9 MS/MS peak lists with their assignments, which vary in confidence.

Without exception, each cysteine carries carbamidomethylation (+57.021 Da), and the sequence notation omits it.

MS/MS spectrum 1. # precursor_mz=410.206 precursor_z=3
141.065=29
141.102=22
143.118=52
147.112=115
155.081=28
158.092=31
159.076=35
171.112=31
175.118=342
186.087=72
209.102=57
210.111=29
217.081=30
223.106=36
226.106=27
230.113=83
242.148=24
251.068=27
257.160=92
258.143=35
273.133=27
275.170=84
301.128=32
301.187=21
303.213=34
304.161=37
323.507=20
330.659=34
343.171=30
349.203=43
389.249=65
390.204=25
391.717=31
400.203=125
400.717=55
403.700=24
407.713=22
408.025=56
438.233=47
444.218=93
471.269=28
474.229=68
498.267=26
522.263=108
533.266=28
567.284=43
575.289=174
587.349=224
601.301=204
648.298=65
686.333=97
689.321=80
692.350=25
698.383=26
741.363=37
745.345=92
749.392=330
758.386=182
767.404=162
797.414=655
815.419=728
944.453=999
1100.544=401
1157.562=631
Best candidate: AGGVGEAGRP(ox)GER
Confidence: favoured
Assignments:
944.45 → y9
1157.56 → y12
1100.54 → y11
175.12 → y1
758.39 → y7
522.26 → y10++
444.22 → y8++
186.09 → b3
474.23 → y4
741.36 → y7-NH3
304.16 → y2
158.09 → a3
343.17 → y3-H2O

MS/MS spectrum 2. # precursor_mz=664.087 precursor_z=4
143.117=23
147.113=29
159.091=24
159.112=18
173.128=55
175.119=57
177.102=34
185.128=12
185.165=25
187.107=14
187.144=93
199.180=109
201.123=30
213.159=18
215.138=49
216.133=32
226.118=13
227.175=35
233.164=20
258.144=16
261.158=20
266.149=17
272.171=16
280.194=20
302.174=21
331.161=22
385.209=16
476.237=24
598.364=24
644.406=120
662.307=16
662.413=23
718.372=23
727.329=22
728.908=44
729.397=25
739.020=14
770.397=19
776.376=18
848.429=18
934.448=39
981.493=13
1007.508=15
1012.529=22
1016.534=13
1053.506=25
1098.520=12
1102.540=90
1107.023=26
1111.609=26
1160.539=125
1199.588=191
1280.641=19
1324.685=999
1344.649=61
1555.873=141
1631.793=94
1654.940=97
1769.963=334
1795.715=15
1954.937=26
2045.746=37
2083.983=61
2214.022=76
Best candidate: LITLEEEMTK(me)YKPESEELTAER
Confidence: outside chance
Lower-ranked matches: LITLEEEMTKYK(me)PESEELTAER (outside chance)
The fragments leave the site open.
Assignments under the best match:
1160.54 → y10
199.18 → a2
2083.98 → y17
175.12 → y1
934.45 → y8
227.18 → b2
1954.94 → y16
1107.02 → y18++
718.37 → y6

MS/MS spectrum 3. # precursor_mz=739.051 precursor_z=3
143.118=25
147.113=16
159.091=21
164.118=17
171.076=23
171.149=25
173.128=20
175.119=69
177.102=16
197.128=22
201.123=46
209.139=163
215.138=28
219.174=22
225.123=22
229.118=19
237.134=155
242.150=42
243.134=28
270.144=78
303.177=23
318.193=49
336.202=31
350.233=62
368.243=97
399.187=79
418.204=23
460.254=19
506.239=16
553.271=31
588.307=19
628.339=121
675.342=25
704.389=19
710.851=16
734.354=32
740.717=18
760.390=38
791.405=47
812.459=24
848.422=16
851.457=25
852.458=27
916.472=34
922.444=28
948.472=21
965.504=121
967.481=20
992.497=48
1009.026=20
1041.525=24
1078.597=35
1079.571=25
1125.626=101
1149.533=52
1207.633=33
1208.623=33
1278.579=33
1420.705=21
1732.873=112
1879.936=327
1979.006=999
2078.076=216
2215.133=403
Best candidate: HVVFGKVK(ac)EGMNIVEAMER
Confidence: uncertain
Lower-ranked matches: HVVFGK(ac)VKEGMNIVEAMER (outside chance)
The fragments leave the site open.
Assignments under the best match:
1979.01 → y17
2215.13 → prec
1879.94 → y16
2078.08 → y18
209.14 → a2
237.13 → b2
1732.87 → y15
175.12 → y1
1149.53 → y10
318.19 → b3-H2O
201.12 → VE-CO internal
1278.58 → y11
734.35 → y6
336.20 → b3
143.12 → imm K(ac)
229.12 → VE internal
506.24 → y4

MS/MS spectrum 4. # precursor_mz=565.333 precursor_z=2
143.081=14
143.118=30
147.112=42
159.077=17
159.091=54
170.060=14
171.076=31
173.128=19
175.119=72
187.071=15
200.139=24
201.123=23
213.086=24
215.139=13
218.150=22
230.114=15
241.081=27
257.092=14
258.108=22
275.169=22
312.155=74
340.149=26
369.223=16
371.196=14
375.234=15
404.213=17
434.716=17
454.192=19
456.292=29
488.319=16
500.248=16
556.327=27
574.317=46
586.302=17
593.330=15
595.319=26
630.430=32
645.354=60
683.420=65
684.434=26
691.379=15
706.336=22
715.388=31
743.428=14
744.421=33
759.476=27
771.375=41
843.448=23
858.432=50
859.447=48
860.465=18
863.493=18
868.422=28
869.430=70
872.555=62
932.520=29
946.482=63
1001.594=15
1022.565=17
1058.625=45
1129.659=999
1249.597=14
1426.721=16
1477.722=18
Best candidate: AGELEK(me)IISR
Confidence: uncertain
Assignments:
1129.66 → prec
175.12 → y1
872.56 → y7
1058.63 → y9
630.43 → y5
556.33 → prec-H2O++
759.48 → y6
258.11 → b3
488.32 → y4
1001.59 → y8
375.23 → y3
230.11 → a3
371.20 → b4

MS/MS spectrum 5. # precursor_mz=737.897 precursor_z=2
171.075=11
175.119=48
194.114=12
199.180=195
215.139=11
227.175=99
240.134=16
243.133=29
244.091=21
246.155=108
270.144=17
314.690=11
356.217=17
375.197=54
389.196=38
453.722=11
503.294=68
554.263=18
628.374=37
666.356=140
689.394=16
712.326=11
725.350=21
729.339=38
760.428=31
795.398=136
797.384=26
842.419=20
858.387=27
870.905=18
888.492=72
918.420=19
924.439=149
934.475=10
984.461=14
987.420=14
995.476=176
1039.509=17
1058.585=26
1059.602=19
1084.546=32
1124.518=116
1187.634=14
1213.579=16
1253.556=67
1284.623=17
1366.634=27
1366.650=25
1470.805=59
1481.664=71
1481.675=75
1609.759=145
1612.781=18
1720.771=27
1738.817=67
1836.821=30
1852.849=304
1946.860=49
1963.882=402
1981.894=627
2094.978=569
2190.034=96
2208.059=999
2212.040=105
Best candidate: STVEGIQASVKT(fo)AR
Confidence: outside chance
Lower-ranked matches: STVEGIQASVK(fo)TAR (outside chance)
The fragments leave the site open.
Assignments under the best match:
246.16 → y2
888.49 → y8
503.29 → y4
375.20 → y3
175.12 → y1
760.43 → y7
1058.59 → y10
270.14 → b3-H2O
689.39 → y6
1187.63 → y11
171.08 → b2-H2O

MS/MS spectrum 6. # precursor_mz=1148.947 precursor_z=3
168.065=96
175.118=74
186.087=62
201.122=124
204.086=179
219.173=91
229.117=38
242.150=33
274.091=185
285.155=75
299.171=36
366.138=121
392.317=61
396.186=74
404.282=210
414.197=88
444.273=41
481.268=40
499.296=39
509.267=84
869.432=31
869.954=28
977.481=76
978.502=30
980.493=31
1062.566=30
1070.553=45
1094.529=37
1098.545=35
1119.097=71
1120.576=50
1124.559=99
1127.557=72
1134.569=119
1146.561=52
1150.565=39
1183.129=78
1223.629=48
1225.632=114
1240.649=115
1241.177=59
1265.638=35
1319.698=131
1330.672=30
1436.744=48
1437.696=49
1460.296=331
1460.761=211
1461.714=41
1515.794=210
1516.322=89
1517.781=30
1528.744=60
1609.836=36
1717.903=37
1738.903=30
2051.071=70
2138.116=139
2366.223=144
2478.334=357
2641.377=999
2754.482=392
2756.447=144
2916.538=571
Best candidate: EVGQIYLYLQVSSLLFRDPQILTGTETFGR selected as M+1
Confidence: probable
Share of listed intensity explained: 44%; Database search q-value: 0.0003
Assignments:
2641.38 → y23
2754.48 → y24
2478.33 → y22
1515.79 → y26++
2138.12 → y19
1319.70 → y12
201.12 → a2
414.20 → b4
509.27 → b5-H2O
1183.13 → y21++
285.16 → VGQ internal
175.12 → y1
396.19 → b4-H2O
1119.10 → y20++
2051.07 → y18
186.09 → GQ internal
229.12 → b2
299.17 → GQI internal
242.15 → QI internal
1062.57 → b9-NH3

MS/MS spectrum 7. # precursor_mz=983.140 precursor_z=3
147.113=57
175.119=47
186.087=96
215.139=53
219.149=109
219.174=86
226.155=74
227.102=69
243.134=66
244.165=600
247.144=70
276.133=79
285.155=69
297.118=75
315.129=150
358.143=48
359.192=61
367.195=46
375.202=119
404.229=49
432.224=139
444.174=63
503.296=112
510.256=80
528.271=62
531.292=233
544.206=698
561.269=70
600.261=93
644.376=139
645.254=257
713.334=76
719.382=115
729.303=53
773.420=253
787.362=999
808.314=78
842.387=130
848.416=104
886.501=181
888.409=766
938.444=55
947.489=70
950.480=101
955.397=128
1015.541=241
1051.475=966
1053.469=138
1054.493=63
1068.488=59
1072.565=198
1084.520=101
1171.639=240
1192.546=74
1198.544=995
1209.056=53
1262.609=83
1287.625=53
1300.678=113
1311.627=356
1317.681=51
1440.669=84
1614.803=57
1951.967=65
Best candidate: VFQGVLELEGVEGQELFYTPEMADPK plus a sodium ion in place of a proton (+21.982 Da), site not determined
Confidence: probable
Assignments:
787.36 → y7
1198.54 → y10
1051.48 → y9
888.41 → y8
544.21 → PEMAD internal
244.17 → y2
1311.63 → y11
773.42 → b7
1015.54 → b9
1171.64 → b11
531.29 → b5
1072.57 → b10
886.50 → b8
315.13 → EGQ internal
644.38 → b6
432.22 → b4
375.20 → b3
1300.68 → b12
503.30 → a5
219.15 → a2
186.09 → QG internal
276.13 → FQ internal
297.12 → EGQ-H2O internal
226.16 → y2-H2O
561.27 → y5
247.14 → b2
227.10 → PE internal
285.16 → QGV internal
243.13 → LE internal
359.19 → y3
147.11 → y1
215.14 → LE-CO internal
1209.06 → y21++
404.23 → a4
358.14 → PEM internal

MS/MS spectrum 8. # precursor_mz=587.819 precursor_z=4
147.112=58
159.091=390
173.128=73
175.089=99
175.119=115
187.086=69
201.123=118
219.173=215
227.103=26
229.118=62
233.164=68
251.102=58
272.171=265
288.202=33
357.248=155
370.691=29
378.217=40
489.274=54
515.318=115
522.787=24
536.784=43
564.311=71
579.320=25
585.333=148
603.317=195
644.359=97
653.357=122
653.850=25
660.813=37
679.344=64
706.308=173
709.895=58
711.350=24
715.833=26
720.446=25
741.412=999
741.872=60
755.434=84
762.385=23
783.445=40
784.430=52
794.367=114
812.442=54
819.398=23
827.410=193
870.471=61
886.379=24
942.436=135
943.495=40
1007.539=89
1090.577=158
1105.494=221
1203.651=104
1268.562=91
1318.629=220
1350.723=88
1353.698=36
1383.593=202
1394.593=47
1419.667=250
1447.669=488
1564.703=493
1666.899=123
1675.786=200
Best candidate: ESK(me)KEDLVFIFWAPESAPLK
Confidence: outside chance
Lower-ranked matches: ESKK(me)EDLVFIFWAPESAPLK (outside chance); ESKKE(me)DLVFIFWAPESAPLK (outside chance); E(me)SKKEDLVFIFWAPESAPLK (outside chance)
The fragments leave the site open.
Assignments under the best match:
741.41 → y7
159.09 → imm W
827.41 → b7-NH3
1090.58 → b9
357.25 → y3
515.32 → y5
1203.65 → b10
644.36 → y6
1350.72 → b11
147.11 → y1
812.44 → y8
536.78 → b9-H2O++

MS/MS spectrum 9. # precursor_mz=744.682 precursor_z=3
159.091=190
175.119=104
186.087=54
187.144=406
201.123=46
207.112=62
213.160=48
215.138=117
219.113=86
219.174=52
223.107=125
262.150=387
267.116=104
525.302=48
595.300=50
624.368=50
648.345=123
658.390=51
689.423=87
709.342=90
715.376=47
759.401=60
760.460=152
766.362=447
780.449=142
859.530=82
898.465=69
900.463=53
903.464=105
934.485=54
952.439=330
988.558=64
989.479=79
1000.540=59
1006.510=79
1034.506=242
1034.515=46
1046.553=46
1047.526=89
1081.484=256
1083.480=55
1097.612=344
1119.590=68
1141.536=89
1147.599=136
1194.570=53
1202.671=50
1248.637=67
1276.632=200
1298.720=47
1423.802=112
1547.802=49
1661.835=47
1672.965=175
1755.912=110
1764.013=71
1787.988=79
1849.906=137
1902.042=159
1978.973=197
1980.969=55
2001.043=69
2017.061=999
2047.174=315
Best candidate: YMEFDLN(deam)GNGDIDIMSLKR
Confidence: outside chance
Lower-ranked matches: YMEFDLNGN(deam)GDIDIMSLKR (outside chance)
The fragments leave the site open.
Assignments under the best match:
1147.60 → y10
175.12 → y1
267.12 → a2
1661.84 → y15

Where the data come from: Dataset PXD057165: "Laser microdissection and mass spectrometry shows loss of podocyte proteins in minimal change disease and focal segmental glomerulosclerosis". Organism: Homo sapiens. Digestion of the proteins employed trypsin. Tandem mass spectra were obtained on Q Exactive.